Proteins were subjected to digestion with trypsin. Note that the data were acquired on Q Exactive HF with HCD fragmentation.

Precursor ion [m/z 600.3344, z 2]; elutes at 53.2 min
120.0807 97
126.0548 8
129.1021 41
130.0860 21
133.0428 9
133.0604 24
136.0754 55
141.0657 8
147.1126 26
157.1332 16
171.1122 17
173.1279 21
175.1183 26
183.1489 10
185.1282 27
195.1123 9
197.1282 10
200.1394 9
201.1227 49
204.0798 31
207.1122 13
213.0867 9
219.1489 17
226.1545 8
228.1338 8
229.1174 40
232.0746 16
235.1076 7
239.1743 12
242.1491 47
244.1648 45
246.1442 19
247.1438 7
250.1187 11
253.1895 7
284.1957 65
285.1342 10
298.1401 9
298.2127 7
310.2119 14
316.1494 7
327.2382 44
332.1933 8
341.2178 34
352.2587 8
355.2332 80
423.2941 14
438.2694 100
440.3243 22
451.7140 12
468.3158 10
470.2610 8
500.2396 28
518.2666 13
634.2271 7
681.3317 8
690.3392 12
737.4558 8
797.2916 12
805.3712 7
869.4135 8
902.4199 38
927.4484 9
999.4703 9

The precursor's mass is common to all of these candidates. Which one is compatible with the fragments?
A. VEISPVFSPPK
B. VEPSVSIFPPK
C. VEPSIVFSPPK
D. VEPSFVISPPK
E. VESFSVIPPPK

E

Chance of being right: 0.99
Fragment annotation: imm. F = 120.0807, y1-H2O = 129.1021, y1-NH3 = 130.0860, y1 = 147.1126, a2 = 201.1227, y2-H2O = 226.1545, b2 = 229.1174, y2 = 244.1648, b3-H2O = 298.1401, int(VIP) = 310.2119, b3 = 316.1494, y3 = 341.2178, y4 = 438.2694, y7 = 737.4558